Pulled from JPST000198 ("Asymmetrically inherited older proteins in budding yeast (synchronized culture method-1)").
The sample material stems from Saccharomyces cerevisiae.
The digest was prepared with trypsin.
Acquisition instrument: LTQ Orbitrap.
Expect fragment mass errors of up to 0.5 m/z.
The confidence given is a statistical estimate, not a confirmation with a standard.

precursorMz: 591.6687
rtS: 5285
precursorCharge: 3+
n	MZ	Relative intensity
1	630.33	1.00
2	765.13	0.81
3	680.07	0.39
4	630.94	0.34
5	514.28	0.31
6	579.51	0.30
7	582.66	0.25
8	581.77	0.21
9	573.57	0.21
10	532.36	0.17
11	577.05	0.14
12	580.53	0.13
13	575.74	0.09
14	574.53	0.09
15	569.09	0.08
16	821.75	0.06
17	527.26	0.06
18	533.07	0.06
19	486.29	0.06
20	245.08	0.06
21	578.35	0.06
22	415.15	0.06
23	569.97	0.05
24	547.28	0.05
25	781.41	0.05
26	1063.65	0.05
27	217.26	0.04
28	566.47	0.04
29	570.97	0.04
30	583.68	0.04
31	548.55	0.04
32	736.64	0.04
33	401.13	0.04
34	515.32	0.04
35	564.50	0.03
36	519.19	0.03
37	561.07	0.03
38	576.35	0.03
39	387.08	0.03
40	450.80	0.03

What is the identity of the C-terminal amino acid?
Lysine, i.e. K.

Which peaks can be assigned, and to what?
y12²⁺ or b13²⁺: 630.33
y15²⁺: 765.13
y13²⁺: 680.07
y4 or b5: 514.28
y11²⁺: 581.77
b12²⁺ or y11-NH3²⁺: 573.57
y10²⁺: 532.36
y16²⁺: 821.75
a5: 486.29
b2: 245.08
b4: 415.15
y7: 781.41
y10: 1063.65
y14²⁺: 736.64

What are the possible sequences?
MIGLVPVPGQPGLMHVK
ID confidence: confident

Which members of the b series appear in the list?
b2 and b4.